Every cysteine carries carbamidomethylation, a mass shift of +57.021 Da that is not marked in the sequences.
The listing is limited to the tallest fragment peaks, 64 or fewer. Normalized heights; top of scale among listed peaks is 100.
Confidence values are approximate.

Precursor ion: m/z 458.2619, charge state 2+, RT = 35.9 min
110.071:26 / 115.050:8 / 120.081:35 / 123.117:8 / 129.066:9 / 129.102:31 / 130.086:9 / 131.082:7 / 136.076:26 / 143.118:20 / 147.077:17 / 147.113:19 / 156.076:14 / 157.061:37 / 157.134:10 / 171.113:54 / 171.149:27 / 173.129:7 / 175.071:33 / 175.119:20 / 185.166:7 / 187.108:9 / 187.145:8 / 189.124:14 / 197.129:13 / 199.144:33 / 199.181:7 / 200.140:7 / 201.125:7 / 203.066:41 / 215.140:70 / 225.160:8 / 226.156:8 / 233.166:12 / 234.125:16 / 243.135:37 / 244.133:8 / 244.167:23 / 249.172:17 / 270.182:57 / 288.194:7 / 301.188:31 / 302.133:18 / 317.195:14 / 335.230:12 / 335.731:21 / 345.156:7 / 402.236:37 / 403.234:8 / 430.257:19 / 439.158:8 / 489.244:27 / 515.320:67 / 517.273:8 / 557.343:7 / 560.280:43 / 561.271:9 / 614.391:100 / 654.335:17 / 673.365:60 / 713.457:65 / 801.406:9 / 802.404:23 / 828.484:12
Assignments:
ion	m/z
y1-H2O	129.10
y1-NH3	130.09
y1	147.11
a2	175.07
b2	203.07
y2-H2O	226.16
y2	244.17
y3	301.19
b3	302.13
y4	402.24
y5	515.32
y6	614.39
y7	713.46
y8	828.48
Match: SDVVLTGPK (firm)
Elemental formula: C40H70N10O14
Mass error: +2.1 ppm
Bond coverage: 8 of 8
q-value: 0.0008
Protein: Integrin alpha-3 isoform X1 (itga3a, A0A8M6YWS7)
Taxon: Danio rerio
Precursor neutral mass: 914.509 Da
Order not shown by the fragments: none

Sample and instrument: Taxon: Danio rerio. Experimental condition: material: gut; genotype: wild type. Protease used: trypsin. Fragmentation by HCD; spectra measured on Orbitrap Exploris 480.